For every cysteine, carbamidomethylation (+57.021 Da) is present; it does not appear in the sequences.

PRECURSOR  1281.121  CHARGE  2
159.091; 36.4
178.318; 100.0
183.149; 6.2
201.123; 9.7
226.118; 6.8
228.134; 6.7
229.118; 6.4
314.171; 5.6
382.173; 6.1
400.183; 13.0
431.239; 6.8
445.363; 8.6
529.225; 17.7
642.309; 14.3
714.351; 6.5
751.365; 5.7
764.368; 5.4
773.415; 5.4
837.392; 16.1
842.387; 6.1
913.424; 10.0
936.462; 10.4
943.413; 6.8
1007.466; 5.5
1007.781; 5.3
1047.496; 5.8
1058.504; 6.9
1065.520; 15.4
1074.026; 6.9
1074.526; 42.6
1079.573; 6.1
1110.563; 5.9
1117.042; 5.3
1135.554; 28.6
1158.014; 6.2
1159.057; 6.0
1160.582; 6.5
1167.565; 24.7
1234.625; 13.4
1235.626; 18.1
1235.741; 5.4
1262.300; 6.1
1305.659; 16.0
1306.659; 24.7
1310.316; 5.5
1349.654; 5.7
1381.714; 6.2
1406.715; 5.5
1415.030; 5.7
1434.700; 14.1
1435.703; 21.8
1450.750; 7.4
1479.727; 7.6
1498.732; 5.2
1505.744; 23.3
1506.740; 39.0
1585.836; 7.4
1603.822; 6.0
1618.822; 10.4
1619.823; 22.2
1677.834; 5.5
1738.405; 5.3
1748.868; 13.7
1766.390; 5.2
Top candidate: DIWPSSQEIAEAVAQVSTSMFHK 99%
Calculated mass: 2560.2268 Da; Matched intensity: 48%; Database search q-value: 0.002; Precursor neutral mass: 2560.227 Da
Fragment ions: 159.091 (imm. W); 201.123 (a2); 229.118 (b2); 314.171 (int(EIA)); 400.183 (int(PSSQ)); 431.239 (y3); 529.225 (int(PSSQE)); 642.309 (int(PSSQEI)); 837.392 (y7); 936.462 (y8); 943.413 (b8); 1047.496 (y9-NH3); 1065.520 (y20-NH3(2+)); 1074.026 (y20(2+)); 1135.554 (y10); 1234.625 (y11); 1235.626 (y11 iso1); 1305.659 (y12); 1306.659 (y12 iso1); 1434.700 (y13); 1435.703 (y13 iso1); 1505.744 (y14); 1506.740 (y14 iso1); 1618.822 (y15)

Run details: The sample: organism: Homo sapiens; method: Orbitrap Fusion Lumos, trypsin digest, EThcD. Protease: trypsin. Fragmentation | HCD.